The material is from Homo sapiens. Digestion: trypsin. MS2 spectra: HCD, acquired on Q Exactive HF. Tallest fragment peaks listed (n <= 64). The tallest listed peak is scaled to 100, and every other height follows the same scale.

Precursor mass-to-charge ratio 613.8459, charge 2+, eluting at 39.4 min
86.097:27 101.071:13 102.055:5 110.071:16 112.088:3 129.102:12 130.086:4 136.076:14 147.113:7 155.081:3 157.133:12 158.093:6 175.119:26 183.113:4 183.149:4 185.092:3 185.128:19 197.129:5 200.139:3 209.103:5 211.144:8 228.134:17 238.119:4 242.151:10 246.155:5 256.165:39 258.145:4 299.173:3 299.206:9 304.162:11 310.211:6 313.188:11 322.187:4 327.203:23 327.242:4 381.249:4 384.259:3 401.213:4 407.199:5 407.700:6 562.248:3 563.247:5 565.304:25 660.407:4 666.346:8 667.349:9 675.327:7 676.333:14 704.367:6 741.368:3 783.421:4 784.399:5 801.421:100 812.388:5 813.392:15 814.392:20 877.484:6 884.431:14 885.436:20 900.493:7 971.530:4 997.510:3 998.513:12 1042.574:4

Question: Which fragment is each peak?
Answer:
- 175.119: y1 +R
- 704.367: y7
- 801.421: y8 +P
- 401.213: y8(2+)
- 900.493: y9 +V
- 971.530: y10 +A
- 1042.574: y11 +A
- 185.128: b2 +AL
- 256.165: b3 +A
- 327.203: b4 +A
- 158.093: y1-NH3
- 783.421: y8-H2O
- 784.399: y8-NH3
- 157.133: a2
- 299.206: a4
- 185.092: int PS
- 197.129: int VP
- 242.151: int AAV
- 86.097: imm L/I
- 101.071: imm Q
- 112.088: imm R-NH3

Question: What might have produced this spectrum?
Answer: ALAAVPSAGSVQR
Chance of being right: 99%
Another precursor seems to contribute: AGVLAHLEEER [z=2] - b3 228.134, y2 304.162, y4 562.248, y5 675.327, y6 812.388